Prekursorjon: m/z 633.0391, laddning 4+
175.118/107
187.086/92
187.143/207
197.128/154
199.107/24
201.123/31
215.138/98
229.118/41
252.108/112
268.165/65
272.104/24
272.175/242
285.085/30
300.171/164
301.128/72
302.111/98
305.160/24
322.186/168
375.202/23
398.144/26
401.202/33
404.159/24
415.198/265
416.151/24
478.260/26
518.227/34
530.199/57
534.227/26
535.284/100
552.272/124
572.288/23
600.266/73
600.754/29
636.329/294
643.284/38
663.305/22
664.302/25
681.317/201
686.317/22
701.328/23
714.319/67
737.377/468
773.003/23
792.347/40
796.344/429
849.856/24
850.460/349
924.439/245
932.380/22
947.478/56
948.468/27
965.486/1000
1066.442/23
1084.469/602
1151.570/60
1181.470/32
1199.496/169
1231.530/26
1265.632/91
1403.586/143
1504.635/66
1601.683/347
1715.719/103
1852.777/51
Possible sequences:
1. LTALDYHNPTGFN[Deamidated]C[Carbamidomethyl]KDETEFR - 99%
Chemical formula: C110H161N29O38S; Precursor mass error: -0.2 ppm; Explained intensity: 49%; Bonds covered: 14 of 20; Residues whose order the peaks leave open: L1-T2, A3-Y6, G11-F12, T18-E19
Fragment annotation:
m/z 175.118: y1
m/z 187.143: a2
m/z 197.128: b2-18
m/z 199.107: internal-PT
m/z 201.123: internal-LD-28
m/z 215.138: b2
m/z 229.118: internal-LD
m/z 252.108: internal-HN
m/z 268.165: b3-18
m/z 301.128: internal-YH
m/z 305.160: y2-17
m/z 322.186: y2
m/z 401.202: internal-TALD
m/z 404.159: internal-N[Deamidated]C[Carbamidomethyl]K
m/z 530.199: internal-DYHN
m/z 534.227: y8-17(2+)
m/z 552.272: y4
m/z 663.305: y5-18
m/z 681.317: y5
m/z 792.347: y13-18(2+)
m/z 796.344: y6
m/z 849.856: y14-17(2+)
m/z 924.439: y7
m/z 1084.469: y8
m/z 1199.496: y9
m/z 1403.586: y11
m/z 1504.635: y12
m/z 1601.683: y13
m/z 1715.719: y14
m/z 1852.777: y15

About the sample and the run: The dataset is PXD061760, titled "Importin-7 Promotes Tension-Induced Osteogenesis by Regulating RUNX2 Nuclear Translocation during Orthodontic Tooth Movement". Derived from Rattus norvegicus. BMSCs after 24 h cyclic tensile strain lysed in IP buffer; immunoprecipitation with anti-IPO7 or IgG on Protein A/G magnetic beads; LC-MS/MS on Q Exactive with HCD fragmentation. Digested with trypsin. Mass spectrometer used: Q Exactive. Processing: isotope clusters collapsed and converted to charge 1; other peaks left as measured.